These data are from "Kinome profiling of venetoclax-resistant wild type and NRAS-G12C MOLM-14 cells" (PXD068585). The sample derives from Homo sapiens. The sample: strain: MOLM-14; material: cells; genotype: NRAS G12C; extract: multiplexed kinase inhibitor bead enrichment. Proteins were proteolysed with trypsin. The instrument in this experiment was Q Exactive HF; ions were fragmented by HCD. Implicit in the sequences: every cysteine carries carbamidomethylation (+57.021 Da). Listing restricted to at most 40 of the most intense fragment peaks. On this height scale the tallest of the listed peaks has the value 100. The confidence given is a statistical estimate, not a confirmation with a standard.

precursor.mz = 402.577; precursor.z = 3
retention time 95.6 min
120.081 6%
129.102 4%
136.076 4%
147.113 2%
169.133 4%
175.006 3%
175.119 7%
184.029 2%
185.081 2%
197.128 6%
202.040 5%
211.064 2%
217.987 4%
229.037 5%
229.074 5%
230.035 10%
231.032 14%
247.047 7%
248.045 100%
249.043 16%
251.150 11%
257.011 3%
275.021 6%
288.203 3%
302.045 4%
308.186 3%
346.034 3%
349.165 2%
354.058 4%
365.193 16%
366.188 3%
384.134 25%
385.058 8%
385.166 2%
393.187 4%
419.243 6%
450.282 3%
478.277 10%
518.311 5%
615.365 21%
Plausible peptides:
1. IHNLIPVMLR, probability 99%
Modifications: none
Theoretical neutral mass: 1204.7114 Da
Explained intensity: 25%
Bonds covered: 8 of 9
Source protein: Atypical kinase COQ8A, mitochondrial (COQ8A, Q8NI60)
Protein positions: 587-596
Organism: Homo sapiens
Observed mass: 1204.709 Da
Residues whose order the peaks leave open: I1-H2
Peak labels:
615.365,y5
365.193,b3
251.150,b2
478.277,b4
175.119,y1
419.243,y3
518.311,y4
308.186,y5²⁺
288.203,y2
450.282,a4